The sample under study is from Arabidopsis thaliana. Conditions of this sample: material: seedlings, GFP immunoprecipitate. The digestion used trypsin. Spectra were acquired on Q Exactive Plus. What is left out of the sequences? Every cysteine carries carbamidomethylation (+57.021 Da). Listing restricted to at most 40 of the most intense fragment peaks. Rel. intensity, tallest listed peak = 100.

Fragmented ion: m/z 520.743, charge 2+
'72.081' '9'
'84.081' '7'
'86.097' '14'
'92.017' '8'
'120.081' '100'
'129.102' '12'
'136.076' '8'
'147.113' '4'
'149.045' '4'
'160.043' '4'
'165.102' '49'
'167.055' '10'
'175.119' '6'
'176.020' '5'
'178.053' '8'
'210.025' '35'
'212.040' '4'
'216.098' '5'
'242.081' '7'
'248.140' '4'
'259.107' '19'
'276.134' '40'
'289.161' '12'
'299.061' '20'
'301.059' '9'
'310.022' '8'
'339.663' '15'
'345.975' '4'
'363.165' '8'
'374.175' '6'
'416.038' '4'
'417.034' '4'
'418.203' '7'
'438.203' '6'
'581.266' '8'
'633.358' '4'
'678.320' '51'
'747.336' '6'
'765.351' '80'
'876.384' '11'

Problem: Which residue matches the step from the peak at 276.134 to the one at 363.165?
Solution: The observed gap, 87.031, agrees with the residue mass of serine (S), 87.032.

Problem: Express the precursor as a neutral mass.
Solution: 1039.471 Da [(m/z − 1.00728) × 2].

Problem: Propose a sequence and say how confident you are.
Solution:
1. FQSPYEGGR, probability 0.99

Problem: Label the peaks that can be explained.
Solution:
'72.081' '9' [?]
'84.081' '7' [?]
'86.097' '14' [?]
'92.017' '8' [?]
'120.081' '100' [imm F]
'129.102' '12' [?]
'136.076' '8' [imm Y]
'147.113' '4' [?]
'149.045' '4' [?]
'160.043' '4' [?]
'165.102' '49' [?]
'167.055' '10' [?]
'175.119' '6' [y1]
'176.020' '5' [?]
'178.053' '8' [?]
'210.025' '35' [?]
'212.040' '4' [?]
'216.098' '5' [QS internal]
'242.081' '7' [?]
'248.140' '4' [a2]
'259.107' '19' [b2-NH3]
'276.134' '40' [b2]
'289.161' '12' [y3]
'299.061' '20' [?]
'301.059' '9' [?]
'310.022' '8' [?]
'339.663' '15' [y6++]
'345.975' '4' [?]
'363.165' '8' [b3]
'374.175' '6' [y7-H2O++]
'416.038' '4' [?]
'417.034' '4' [?]
'418.203' '7' [y4]
'438.203' '6' [y8-H2O++]
'581.266' '8' [y5]
'633.358' '4' [?]
'678.320' '51' [y6]
'747.336' '6' [y7-H2O]
'765.351' '80' [y7]
'876.384' '11' [y8-NH3]